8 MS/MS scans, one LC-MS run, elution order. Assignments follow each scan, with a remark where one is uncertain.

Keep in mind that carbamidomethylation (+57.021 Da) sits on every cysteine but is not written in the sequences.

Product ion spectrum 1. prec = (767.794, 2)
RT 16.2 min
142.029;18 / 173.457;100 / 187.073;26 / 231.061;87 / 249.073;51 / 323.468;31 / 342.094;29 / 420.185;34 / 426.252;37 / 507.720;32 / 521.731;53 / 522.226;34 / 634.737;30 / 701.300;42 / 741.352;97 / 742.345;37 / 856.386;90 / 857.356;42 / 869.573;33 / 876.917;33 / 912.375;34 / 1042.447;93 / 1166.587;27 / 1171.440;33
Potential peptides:
#1 [Delta:H(2)C(2)]-KRDAEDDGEEDDD (less likely, 35%)
What each peak is: 187.07 (DA internal), 231.06 (y2-H2O), 249.07 (y2), 420.19 (b7-NH3++), 426.25 (b3), 521.73 (b9++), 741.35 (b6), 856.39 (b7), 1042.45 (b9)

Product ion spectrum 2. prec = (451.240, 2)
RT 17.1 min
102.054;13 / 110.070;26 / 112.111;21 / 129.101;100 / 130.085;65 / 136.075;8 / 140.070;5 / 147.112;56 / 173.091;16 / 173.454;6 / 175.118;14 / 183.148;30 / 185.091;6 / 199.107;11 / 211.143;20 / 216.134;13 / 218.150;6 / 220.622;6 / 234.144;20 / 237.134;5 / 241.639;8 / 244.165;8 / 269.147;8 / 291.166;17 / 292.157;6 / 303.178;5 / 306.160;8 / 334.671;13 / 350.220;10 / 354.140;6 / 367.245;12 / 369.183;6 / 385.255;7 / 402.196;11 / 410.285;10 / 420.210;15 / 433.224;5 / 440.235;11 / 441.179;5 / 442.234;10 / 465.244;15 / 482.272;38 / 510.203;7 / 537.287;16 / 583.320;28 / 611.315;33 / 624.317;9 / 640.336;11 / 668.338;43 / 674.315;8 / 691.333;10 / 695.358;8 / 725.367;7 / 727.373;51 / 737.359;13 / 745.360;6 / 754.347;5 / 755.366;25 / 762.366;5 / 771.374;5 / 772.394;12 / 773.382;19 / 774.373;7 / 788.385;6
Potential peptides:
#1 [Delta:H(2)C(2)]-IARDEGSK (highly likely, 90%)
Bond coverage: 7 of 7; Protein match: ADP/ATP translocase 2 (Slc25a5, P51881)
What each peak is: 102.05 (immonium E), 112.11 (a1), 129.10 (y1-H2O), 130.09 (y1-NH3), 147.11 (y1), 183.15 (a2), 211.14 (b2), 216.13 (y2-H2O), 234.14 (y2), 241.64 (b4++), 291.17 (y3), 306.16 (b5++), 334.67 (b6++), 350.22 (b3-NH3), 367.25 (b3), 369.18 (b7-H2O++), 402.20 (y4-H2O), 420.21 (y4), 442.23 (p-H2O++), 465.24 (b4-NH3), 482.27 (b4), 583.32 (a5), 611.32 (b5), 640.34 (a6), 668.34 (b6), 674.32 (y6-NH3), 691.33 (y6), 727.37 (a7), 737.36 (b7-H2O), 755.37 (b7), 762.37 (y7)

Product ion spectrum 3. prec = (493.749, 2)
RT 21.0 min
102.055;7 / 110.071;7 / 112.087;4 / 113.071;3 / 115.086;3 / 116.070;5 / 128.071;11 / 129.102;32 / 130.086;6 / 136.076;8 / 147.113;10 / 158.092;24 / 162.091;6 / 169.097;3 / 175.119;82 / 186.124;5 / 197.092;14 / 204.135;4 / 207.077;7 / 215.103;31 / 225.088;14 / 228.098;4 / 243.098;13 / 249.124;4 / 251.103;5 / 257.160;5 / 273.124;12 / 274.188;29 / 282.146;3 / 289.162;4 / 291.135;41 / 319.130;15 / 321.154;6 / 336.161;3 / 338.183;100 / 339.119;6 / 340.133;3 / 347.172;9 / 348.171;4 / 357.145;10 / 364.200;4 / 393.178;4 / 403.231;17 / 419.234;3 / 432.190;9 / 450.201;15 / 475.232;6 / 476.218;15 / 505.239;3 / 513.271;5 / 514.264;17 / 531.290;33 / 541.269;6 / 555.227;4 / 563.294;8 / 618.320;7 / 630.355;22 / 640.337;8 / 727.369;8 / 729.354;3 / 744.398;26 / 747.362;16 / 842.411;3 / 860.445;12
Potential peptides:
#1 [Delta:H(2)C(2)]-ESNVQEVR (highly likely, 85%)
Bond coverage: 6 of 7
What each peak is: 102.06 (immonium E), 112.09 (immonium R-NH3), 128.07 (a1), 158.09 (y1-NH3), 175.12 (y1), 215.10 (a2), 225.09 (b2-H2O), 243.10 (b2), 257.16 (y2-NH3), 274.19 (y2), 357.15 (b3), 403.23 (y3), 514.26 (y4-NH3), 531.29 (y4), 630.36 (y5), 727.37 (y6-NH3), 744.40 (y6)

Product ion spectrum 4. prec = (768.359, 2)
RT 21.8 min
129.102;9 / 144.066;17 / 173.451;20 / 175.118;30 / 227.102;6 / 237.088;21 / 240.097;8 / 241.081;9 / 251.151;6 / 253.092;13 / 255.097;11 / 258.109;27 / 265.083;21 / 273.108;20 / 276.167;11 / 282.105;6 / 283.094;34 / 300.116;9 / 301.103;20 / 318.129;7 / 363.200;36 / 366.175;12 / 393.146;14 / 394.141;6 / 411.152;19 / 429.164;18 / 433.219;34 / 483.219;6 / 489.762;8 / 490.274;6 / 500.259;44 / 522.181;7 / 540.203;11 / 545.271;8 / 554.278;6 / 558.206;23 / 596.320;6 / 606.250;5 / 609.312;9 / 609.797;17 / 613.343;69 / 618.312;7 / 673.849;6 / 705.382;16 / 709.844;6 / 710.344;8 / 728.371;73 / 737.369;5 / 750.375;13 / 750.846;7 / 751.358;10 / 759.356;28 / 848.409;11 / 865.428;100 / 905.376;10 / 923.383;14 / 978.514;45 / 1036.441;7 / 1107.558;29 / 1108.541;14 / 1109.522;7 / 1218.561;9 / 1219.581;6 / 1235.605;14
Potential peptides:
#1 [Acetyl]-EEQELHDIHSTR (highly likely, 85%)
Chemical formula: C63H98N20O25; Bond coverage: 10 of 11; Protein match: Neuronal membrane glycoprotein M6-a (Gpm6a, P35802)
What each peak is: 144.07 (a1), 175.12 (y1), 240.10 (EQ-H2O internal), 251.15 (LH internal), 253.09 (HD internal), 258.11 (EQ internal), 273.11 (a2), 276.17 (y2), 283.09 (b2-H2O), 301.10 (b2), 363.20 (y3), 366.18 (LHD internal), 411.15 (b3-H2O), 429.16 (b3), 433.22 (y7++), 489.76 (y8++), 500.26 (y4), 545.27 (y9-H2O++), 554.28 (y9++), 558.21 (b4), 596.32 (y5-NH3), 609.31 (y10-H2O++), 609.80 (y10-NH3++), 613.34 (y5), 618.31 (y10++), 728.37 (y6), 759.36 (p-H2O++), 848.41 (y7-NH3), 865.43 (y7), 923.38 (b7), 978.51 (y8), 1107.56 (y9), 1235.61 (y10)

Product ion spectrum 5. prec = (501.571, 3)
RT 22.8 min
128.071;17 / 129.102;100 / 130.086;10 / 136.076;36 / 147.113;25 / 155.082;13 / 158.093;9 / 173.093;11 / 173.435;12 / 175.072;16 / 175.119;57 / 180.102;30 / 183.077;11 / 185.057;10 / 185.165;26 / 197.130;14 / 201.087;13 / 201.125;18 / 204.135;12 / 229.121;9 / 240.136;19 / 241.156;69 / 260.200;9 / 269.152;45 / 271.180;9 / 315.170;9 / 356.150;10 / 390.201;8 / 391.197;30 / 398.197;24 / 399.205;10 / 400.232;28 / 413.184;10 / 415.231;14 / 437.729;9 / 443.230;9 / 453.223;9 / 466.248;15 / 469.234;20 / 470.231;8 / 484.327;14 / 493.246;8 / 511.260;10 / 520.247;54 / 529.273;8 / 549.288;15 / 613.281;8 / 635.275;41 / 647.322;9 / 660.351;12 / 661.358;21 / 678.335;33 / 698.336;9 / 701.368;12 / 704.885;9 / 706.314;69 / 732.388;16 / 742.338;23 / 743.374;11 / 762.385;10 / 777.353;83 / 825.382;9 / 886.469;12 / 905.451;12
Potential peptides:
#1 [Delta:H(2)C(2)]-LEEAEKAADESER (highly likely, 90%)
Bond coverage: 10 of 12
What each peak is: 158.09 (y1-NH3), 175.12 (y1), 241.16 (a2), 269.15 (b2), 271.18 (KAA internal), 390.20 (b7-H2O++), 391.20 (y3), 398.20 (b3), 399.21 (b7++), 453.22 (y8++), 469.23 (b4), 520.25 (y4), 635.28 (y5), 706.31 (y6), 777.35 (y7), 905.45 (y8)

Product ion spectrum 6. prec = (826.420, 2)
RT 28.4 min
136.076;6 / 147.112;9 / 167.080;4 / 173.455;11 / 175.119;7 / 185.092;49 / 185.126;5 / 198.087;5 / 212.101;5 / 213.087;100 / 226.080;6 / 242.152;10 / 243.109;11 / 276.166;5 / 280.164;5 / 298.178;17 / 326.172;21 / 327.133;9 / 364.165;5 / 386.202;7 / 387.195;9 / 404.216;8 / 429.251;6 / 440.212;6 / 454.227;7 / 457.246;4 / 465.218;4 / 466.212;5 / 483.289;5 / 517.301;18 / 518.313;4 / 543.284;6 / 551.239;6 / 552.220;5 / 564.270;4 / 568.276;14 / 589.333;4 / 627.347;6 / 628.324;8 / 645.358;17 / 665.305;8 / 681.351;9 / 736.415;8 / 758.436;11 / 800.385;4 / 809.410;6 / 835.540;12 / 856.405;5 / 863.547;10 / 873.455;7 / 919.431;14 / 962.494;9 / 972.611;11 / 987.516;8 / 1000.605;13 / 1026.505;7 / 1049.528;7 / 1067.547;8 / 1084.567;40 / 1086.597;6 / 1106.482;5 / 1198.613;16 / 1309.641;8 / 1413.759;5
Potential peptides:
#1 [Delta:H(2)C(2)]-DAIQNPNDIQLQEK (highly likely, 85%)
Bond coverage: 11 of 13; Protein match: CYFIP-related Rac1 interactor A (Cyria, Q8BHZ0)
What each peak is: 147.11 (y1), 185.09 (a2), 213.09 (b2), 242.15 (IQ internal), 243.11 (QN internal), 298.18 (a3), 326.17 (b3), 327.13 (PND internal), 386.20 (y3-H2O), 387.20 (y3-NH3), 404.22 (y3), 440.21 (PNDI internal), 454.23 (b4), 517.30 (y4), 551.24 (b5-NH3), 568.28 (b5), 627.35 (y5-H2O), 628.32 (y5-NH3), 645.36 (y5), 758.44 (y6), 873.46 (y7), 987.52 (y8), 1067.55 (y9-NH3), 1084.57 (y9), 1198.61 (y10), 1309.64 (y11-NH3)

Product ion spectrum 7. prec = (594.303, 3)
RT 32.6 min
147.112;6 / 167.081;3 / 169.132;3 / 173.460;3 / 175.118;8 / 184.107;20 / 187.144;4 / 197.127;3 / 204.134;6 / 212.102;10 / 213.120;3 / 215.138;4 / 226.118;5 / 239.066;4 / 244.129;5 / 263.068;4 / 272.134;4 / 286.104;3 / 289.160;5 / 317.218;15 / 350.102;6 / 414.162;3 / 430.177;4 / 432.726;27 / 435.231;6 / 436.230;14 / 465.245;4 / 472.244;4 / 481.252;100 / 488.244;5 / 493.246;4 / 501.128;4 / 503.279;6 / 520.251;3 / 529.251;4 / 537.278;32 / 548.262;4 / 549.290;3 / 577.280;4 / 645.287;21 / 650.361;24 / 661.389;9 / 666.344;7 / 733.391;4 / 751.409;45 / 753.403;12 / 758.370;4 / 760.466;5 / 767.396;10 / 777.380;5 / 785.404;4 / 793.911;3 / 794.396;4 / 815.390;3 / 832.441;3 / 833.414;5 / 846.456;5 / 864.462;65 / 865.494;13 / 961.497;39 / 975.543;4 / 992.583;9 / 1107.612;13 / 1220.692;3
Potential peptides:
#1 [Delta:H(2)C(2)]-NASDM[Oxidation]IDKLTLTFNR (highly likely, 85%)
Bond coverage: 11 of 14; Protein match: ATP synthase F(1) complex subunit gamma, mitochondrial (Atp5f1c, Q91VR2)
What each peak is: 175.12 (y1), 184.11 (a2), 212.10 (b2), 272.13 (y2-NH3), 289.16 (y2), 350.10 (SDM[Oxidation] internal), 414.16 (b4), 436.23 (y3), 520.25 (y4-NH3), 537.28 (y4), 650.36 (y5), 733.39 (y6-H2O), 751.41 (y6), 753.40 (y13-CH4SO++), 785.40 (y13++), 975.54 (y8-NH3), 992.58 (y8), 1107.61 (y9), 1220.69 (y10)

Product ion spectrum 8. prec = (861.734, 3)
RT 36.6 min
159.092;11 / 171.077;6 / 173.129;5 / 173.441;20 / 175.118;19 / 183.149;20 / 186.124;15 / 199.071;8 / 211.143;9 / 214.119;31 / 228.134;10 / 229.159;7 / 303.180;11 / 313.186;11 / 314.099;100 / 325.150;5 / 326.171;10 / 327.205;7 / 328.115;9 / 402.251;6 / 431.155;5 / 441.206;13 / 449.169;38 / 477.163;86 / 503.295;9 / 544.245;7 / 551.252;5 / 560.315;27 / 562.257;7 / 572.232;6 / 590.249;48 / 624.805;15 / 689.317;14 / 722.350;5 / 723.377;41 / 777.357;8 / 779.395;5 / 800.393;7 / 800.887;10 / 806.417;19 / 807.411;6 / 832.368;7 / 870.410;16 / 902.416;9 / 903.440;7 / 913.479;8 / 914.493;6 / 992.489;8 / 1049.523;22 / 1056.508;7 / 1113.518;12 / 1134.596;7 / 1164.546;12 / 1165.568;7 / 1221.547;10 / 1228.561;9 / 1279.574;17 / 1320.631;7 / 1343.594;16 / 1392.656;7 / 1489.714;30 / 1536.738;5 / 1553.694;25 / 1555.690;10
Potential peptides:
#1 [Delta:H(2)C(2)]-DGDYIVNVQPIDDGWM[Oxidation]YGTVQR (highly likely, 90%)
Bond coverage: 18 of 21; Protein match: LIM zinc-binding domain-containing Nebulette (Nebl, Q9DC07)
What each peak is: 159.09 (immonium W), 171.08 (a2), 175.12 (y1), 183.15 (PI-CO internal), 186.12 (VN-CO internal), 199.07 (b2), 211.14 (PI internal), 214.12 (VN internal), 228.13 (VQ internal), 303.18 (y2), 313.19 (VNV internal), 314.10 (b3), 326.17 (PID internal), 327.21 (IVN internal), 402.25 (y3), 449.17 (a4), 477.16 (b4), 503.30 (y4), 560.32 (y5), 572.23 (b5-H2O), 590.25 (b5), 689.32 (b6), 723.38 (y6), 777.36 (y13++), 806.42 (y7-CH4SO), 832.37 (y14-H2O++), 870.41 (y7), 902.42 (b8), 1049.52 (y9-CH4SO), 1056.51 (y8), 1113.52 (y9), 1164.55 (y10-CH4SO), 1228.56 (y10), 1279.57 (y11-CH4SO), 1343.59 (y11), 1392.66 (y12-CH4SO), 1489.71 (y13-CH4SO), 1553.69 (y13)

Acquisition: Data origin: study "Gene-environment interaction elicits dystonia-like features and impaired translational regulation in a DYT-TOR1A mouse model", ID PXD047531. The origin of the sample is Mus musculus. The study tests whether a peripheral nerve crush injury triggers dystonia-like movement in mice carrying the DYT-TOR1A knock-in mutation, compared with wild-type mice. Cortex, striatum and cerebellum from injured and naive animals were profiled by proteomics as part of a multi-omic analysis. Tissue lysed in RIPA buffer, acetone precipitated, reduced and alkylated, separated by SDS-PAGE, each lane cut into 15 slices and digested in-gel with trypsin; nanoLC-MS/MS on Orbitrap Fusion, 30 min C18 gradient, HCD, data-dependent label-free acquisition. Sample conditions: material: cerebral cortex; treatment: naive (no nerve injury); fraction: 5. Proteolytic enzyme: trypsin. For these measurements the instrument was Orbitrap Fusion and fragmentation was done by HCD.